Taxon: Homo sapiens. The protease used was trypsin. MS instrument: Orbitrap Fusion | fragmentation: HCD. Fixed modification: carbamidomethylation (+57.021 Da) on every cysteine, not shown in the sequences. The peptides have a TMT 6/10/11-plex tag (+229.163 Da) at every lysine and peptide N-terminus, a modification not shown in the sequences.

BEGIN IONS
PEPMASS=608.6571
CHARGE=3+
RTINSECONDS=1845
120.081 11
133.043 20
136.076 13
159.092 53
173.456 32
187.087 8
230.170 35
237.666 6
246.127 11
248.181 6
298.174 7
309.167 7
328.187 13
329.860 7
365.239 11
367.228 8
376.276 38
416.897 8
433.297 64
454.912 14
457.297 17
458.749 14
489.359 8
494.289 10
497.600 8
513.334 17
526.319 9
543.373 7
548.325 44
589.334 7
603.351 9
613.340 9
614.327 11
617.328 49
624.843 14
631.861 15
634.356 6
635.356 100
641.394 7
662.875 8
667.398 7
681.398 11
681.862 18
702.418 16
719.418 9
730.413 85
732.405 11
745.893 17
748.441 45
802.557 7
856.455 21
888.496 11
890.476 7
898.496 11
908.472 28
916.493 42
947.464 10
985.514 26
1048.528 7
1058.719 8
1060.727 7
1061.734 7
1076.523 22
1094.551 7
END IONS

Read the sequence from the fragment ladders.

The 3+ precursor ion, m/z 608.6571, has neutral mass 1822.949 Da.

The y series goes from the C-terminus, and its starting value is water plus a proton (19.018):
y1 376.276: +357.258 = K(+229.16)
y2 433.297: +57.021 = G
y3 548.325: +115.028 = D
y4 635.356: +87.031 = S
y5 748.441: +113.085 = L/I
y6 908.472: +160.031 = C(+57.02)
y7 1094.551: +186.079 = W
How far from the last y ion to MH+? 729.41 = unidentified residues

b series, read from the N-terminus, starting from a proton (1.007):
b2 457.297: +456.290 = maybe A + R, or L/I + N, or Q + V, after taking off the terminal +229.16; order not shown
b3 617.328: +160.031 = C(+57.02)
b4 730.413: +113.085 = L/I
b5 916.493: +186.080 = W
b6 1076.523: +160.030 = C(+57.02)

Sequence with mass gaps: (456.290 Da)CLWCLSDGK. L = Leu or Ile.

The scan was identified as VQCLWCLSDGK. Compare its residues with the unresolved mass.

[TMT6plex]-VQ accounts for the 456.290 gap (calc. 456.290).
Calculated mass 1822.948 Da; observed 1822.949 Da.

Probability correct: 99%
Matched peaks: 376.276 (y1) | 433.297 (y2) | 548.325 (y3) | 635.356 (y4) | 748.441 (y5) | 908.472 (y6) | 1094.551 (y7) | 457.297 (b2) | 617.328 (b3) | 730.413 (b4) | 916.493 (b5) | 1076.523 (b6) | 589.334 (a3) | 702.418 (a4) | 888.496 (a5) | 1048.528 (a6) | 133.043 (imm(C(cam))) | 159.092 (imm(W)) | 230.170 (intact tag)